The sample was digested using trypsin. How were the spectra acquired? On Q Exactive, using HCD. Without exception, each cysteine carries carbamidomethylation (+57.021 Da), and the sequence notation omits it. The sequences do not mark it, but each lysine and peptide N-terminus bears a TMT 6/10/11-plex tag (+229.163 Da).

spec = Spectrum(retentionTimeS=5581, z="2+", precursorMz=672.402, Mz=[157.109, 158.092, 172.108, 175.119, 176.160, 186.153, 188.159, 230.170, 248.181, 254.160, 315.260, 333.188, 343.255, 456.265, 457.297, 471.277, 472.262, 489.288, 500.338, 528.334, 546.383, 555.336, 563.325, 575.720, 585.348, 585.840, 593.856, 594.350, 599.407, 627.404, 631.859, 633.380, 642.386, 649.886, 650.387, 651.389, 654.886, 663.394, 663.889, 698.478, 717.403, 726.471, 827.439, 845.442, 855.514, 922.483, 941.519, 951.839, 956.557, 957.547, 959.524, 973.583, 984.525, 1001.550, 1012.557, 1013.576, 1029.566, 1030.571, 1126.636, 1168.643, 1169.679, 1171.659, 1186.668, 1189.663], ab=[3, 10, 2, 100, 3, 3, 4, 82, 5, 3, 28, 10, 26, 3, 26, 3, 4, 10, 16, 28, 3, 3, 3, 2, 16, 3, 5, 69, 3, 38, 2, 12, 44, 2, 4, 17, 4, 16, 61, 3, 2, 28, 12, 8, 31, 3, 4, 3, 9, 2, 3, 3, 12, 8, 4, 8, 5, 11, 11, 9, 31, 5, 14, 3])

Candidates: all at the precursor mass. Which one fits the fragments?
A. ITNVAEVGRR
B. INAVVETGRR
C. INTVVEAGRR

Answer: B (INAVVETGRR). Match counts for b and y ions: 7 for A, 14 for B and 8 for C.

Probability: 0.99
Peak assignments:
  175.12 y1
  489.29 y4
  717.40 y6
  1001.55 y9
  343.26 b1
  457.30 b2
  528.33 b3
  627.40 b4
  726.47 b5
  855.51 b6
  956.56 b7
  1013.58 b8
  1169.68 b9
  585.35 b9++
  157.11 y1-H2O
  158.09 y1-NH3
  471.28 y4-H2O
  472.26 y4-NH3
  984.53 y9-NH3
  315.26 a1
  500.34 a3
  599.41 a4
  698.48 a5
  663.39 p-H2O++
  663.89 p-NH3++
  230.17 cleaved tag